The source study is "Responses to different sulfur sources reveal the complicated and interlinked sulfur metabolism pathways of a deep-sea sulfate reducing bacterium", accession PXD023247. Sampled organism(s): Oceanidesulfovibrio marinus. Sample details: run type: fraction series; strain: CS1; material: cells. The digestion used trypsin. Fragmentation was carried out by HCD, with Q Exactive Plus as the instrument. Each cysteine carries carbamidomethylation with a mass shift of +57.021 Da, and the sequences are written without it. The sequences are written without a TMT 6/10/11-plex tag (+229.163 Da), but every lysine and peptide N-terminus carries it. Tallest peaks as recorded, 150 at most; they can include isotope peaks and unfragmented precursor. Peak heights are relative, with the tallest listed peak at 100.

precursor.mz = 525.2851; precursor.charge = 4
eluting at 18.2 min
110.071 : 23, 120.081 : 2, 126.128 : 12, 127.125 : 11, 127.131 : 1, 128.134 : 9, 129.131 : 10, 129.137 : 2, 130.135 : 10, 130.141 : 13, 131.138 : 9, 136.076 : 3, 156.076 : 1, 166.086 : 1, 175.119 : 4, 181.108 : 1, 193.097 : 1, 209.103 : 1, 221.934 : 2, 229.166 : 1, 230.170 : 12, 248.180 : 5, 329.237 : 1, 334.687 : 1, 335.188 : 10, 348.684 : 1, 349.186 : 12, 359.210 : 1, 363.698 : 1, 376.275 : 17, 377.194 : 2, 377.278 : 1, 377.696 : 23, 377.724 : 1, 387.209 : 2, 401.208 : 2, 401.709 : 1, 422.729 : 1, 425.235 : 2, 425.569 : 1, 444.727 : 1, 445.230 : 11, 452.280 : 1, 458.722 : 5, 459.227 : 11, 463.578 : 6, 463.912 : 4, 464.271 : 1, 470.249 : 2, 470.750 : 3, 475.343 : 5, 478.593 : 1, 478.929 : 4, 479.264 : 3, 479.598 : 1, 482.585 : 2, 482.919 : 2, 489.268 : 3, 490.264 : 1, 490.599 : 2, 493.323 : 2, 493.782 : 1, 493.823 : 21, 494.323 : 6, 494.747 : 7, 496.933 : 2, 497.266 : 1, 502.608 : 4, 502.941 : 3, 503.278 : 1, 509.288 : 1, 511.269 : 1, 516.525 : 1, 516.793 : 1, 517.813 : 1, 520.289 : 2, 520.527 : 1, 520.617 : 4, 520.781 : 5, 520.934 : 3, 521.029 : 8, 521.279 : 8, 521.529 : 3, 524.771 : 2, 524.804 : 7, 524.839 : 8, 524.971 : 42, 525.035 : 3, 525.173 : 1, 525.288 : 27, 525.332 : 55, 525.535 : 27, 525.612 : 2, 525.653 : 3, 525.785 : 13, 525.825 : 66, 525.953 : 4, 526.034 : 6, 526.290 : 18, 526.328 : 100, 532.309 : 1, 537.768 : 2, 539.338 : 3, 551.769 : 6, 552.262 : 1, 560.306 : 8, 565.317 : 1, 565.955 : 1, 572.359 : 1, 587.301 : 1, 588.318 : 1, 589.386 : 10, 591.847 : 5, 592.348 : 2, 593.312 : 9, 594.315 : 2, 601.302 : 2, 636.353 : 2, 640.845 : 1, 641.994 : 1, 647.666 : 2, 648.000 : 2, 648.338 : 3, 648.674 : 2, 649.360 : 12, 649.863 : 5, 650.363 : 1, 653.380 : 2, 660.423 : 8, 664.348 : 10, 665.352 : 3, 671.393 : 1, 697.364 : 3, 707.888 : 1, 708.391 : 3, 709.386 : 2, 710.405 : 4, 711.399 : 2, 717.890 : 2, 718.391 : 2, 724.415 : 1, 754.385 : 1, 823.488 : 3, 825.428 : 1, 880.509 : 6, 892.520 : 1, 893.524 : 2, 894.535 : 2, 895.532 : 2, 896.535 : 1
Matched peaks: y_1 376.275; y_2 539.338; y_3 653.380; y_4 710.405; y_5 825.428; y_6 2+ 591.847; y_7 2+ 649.360; y_8 2+ 717.890; y_8 3+ 478.929; y_9 3+ 502.608; b_2 464.271; b_3 593.312; b_4 664.348; b_5 2+ 401.208; b_6 2+ 458.722; b_7 3+ 425.235; b_8 3+ 463.578; b_9 3+ 482.585; y_3-NH3 636.353; y_7-NH3 2+ 640.845; a_3 565.317; precursor-H2O 4+ 520.781; precursor-NH3 4+ 521.029; precursor 4+ 525.288; int DKD 588.318; immonium H 110.071; immonium F 120.081; immonium Y 136.076; whole tag 230.170; reporter ion 126.128; reporter ion 127.125; reporter ion 127.131; reporter ion 128.134; reporter ion 129.131; reporter ion 129.137; reporter ion 130.135; reporter ion 130.141; reporter ion 131.138; y_1 M+1 377.278; b_5 2+ M+1 401.709; b_7 3+ M+1 425.569; b_8 3+ M+1 463.912; y_8 3+ M+1 479.264; y_8 3+ M+2 479.598; b_9 3+ M+1 482.919; y_9 3+ M+1 502.941; y_9 3+ M+2 503.278; precursor-NH3 4+ M+1 521.279; precursor-NH3 4+ M+2 521.529; precursor 4+ M+1 525.535; precursor 4+ M+2 525.785; precursor 4+ M+3 526.034; y_6 2+ M+1 592.348; b_3 M+1 594.315; y_7 2+ M+1 649.863; y_7 2+ M+2 650.363; b_4 M+1 665.352; y_8 2+ M+1 718.391
Best candidate: SFEAHDKDGNYK, probability 99%
Modified residues: only the fixed ones
Molecular formula: C85[13C]12H147N20[15N]3O28
Share of listed intensity explained: 38%
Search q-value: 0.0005
Observed mass: 2097.111 Da
Order not shown by the fragments: S1-F2